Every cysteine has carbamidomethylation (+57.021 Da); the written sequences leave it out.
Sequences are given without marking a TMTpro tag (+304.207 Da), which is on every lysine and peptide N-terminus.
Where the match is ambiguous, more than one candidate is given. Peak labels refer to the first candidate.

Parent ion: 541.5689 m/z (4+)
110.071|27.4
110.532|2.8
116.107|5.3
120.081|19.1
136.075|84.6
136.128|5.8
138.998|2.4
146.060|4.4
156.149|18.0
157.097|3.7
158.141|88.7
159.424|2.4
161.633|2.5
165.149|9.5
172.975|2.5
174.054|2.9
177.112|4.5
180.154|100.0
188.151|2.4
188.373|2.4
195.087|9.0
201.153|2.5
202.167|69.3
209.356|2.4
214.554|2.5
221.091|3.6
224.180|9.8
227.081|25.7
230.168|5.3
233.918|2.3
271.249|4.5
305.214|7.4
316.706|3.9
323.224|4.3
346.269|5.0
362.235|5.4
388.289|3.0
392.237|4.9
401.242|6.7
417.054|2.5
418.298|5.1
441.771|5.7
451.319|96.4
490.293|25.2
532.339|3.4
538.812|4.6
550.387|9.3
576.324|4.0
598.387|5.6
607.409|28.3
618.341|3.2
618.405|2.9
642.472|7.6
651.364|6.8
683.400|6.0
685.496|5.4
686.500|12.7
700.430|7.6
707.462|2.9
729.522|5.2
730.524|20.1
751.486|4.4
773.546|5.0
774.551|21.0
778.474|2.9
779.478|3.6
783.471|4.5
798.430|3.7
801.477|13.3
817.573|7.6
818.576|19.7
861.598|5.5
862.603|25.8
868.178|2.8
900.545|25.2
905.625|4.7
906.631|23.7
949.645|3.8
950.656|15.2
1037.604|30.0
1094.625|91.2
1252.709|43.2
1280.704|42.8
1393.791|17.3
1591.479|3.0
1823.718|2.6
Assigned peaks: 451.32 [y1+], 550.39 [y2+], 607.41 [y3+], 362.24 [b1+], 490.29 [b2+], 700.43 [b4+], 801.48 [b5+], 900.55 [b6+], 1037.60 [b7+], 1094.63 [b8+], 1280.70 [b9+], 1393.79 [b10+], 683.40 [b4-NH3+], 783.47 [b5-H2O+], 538.81 [b8-H2O++], 798.43 [b12-H2O++], 1252.71 [a9+], 157.10 [int(GV)], 195.09 [int(HG)], 221.09 [int(YG)], 110.07 [imm H], 136.08 [imm Y], 305.21 [tag ion]
Top hit: GQPLTVHGWIYGVK
Posterior probability: 0.99
Modified residues: only the fixed ones; Chemical formula: C90[13C]14H161N21[15N]4O24; Error: -1.5 ppm; Backbone bonds with an ion: 12 of 13; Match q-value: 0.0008; Order taken from the database: P3-L4

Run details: Enzyme: trypsin. Data acquired on Orbitrap Exploris 480. These are deconvoluted peaks, so an ion of higher charge, the precursor included, can appear at its 1+ m/z.